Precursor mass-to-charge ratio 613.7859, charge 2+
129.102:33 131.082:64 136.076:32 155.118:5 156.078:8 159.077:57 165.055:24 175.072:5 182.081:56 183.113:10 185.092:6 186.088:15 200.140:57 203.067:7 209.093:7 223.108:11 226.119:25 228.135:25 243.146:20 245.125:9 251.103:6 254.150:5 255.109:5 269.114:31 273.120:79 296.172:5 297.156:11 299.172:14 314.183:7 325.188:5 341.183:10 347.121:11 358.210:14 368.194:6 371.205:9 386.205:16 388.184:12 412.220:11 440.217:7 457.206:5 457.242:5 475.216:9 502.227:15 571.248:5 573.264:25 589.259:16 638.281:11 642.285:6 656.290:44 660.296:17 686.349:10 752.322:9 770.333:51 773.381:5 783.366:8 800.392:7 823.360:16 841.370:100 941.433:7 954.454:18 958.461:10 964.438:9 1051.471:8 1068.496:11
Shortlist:
  SANLANKGSDSY: near certain
Chemical formula: C50H79N15O21; Intensity explained: 73%; Backbone bonds with an ion: 7 of 11; From protein: Disorganized muscle protein 1 (dim-1, Q18066); Position in protein: 369-380; Stretches of unproven order: S1-A2, K7-D10
Peak identities: 131.082 a2, 136.076 Imm-Y, 159.077 b2, 175.072 internal SD-CO, 182.081 y1, 186.088 internal AN, 200.140 internal NL-CO, 203.067 internal SD, 228.135 internal NL, 243.146 internal NK, 245.125 a3, 251.103 y2-H2O, 255.109 b3-H2O, 269.114 y2, 273.120 b3, 299.172 internal ANL, 314.183 internal ANK, 347.121 internal GSDS, 358.210 a4, 368.194 b4-H2O, 371.205 internal ANKG, 386.205 b4, 388.184 internal KGSD, 440.217 b5-NH3, 457.242 b5, 638.281 y6-H2O, 656.290 y6, 752.322 y7-H2O, 770.333 y7, 823.360 y8-H2O, 841.370 y8, 941.433 b10-NH3, 954.454 y9, 958.461 b10, 1051.471 y10-NH3, 1068.496 y10

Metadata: Taxonomy: Caenorhabditis elegans. Conditions of this sample: strain: syp-4::ha(ie29); gfp::cosa-1(meIs8); genotype: HA-tagged SYP-4, GFP-tagged COSA-1; material: meiotic nuclei from germline; time: young adult (48 hours after L1); medium: peptone-enriched nematode growth medium with E. coli OP50; treatment: bait: anti-HA antibody (SYP-4::HA); extract: anti-HA immunoprecipitation, in-gel digestion. Proteins were proteolysed with chymotrypsin.